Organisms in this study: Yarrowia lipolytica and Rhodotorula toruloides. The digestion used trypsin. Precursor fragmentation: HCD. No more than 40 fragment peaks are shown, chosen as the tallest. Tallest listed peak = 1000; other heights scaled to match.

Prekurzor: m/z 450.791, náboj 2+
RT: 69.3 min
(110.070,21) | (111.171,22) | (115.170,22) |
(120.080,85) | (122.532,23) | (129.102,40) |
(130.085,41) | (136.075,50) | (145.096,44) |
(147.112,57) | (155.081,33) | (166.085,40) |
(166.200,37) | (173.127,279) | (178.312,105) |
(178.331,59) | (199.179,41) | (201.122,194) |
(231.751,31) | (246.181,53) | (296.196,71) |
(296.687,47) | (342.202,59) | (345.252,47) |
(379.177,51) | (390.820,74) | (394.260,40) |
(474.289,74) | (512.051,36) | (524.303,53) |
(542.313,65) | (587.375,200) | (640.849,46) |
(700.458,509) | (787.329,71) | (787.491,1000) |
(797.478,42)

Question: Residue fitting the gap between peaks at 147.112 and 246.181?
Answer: The gap equals 99.069 and corresponds to valine (V), which has a residue mass of 99.068.

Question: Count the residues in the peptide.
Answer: The peptide has 8 residues.

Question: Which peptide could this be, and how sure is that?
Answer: ISLLEVVK
Probability correct: 0.99

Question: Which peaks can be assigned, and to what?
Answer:
787.49,y7
700.46,y6
173.13,a2
587.38,y5
201.12,b2
474.29,y4
296.20,b3-H2O
342.20,int(LEV)
147.11,y1
246.18,y2
345.25,y3
130.09,y1-NH3
129.10,y1-H2O

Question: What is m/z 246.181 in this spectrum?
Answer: The ion observed at m/z 246.181 is y2. It represents the last 2 residues (VK), charge 1+.

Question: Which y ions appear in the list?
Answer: y1, y2, y3, y4, y5, y6 and y7.

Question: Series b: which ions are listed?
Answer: b2.